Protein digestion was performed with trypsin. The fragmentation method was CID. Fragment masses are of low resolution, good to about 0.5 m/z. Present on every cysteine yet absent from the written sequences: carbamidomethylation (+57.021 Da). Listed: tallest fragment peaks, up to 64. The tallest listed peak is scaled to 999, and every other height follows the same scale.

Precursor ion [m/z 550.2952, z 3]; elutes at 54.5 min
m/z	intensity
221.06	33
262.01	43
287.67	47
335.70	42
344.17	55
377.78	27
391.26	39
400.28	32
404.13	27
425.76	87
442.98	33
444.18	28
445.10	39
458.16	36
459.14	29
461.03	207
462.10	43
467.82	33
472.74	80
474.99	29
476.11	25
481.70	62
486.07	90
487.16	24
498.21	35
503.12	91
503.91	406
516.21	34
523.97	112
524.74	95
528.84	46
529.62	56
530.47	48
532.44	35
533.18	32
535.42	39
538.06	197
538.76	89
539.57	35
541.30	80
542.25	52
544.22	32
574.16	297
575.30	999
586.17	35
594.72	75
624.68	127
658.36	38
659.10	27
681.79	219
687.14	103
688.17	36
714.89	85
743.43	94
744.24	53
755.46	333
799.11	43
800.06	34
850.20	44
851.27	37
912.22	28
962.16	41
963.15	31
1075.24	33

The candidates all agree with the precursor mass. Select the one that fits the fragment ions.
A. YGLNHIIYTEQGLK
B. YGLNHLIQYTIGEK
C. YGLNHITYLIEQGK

Selected: C, YGLNHITYLIEQGK. Compare the matched b and y ions: 11 for A, 8 for B and 21 for C.

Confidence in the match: 99%
Peaks accounted for:
y5	574.16
y4	461.03
b9²⁺	538.06
y9-H2O²⁺ or y9-NH3²⁺	523.97
y6	687.14
y13²⁺	743.43
y7²⁺	425.76
b10²⁺	594.72
b8²⁺	481.70
y7	850.20
y4 13C	462.10
b7	799.11
y11²⁺	658.36
y6 13C	688.17
b2	221.06
b7²⁺	400.28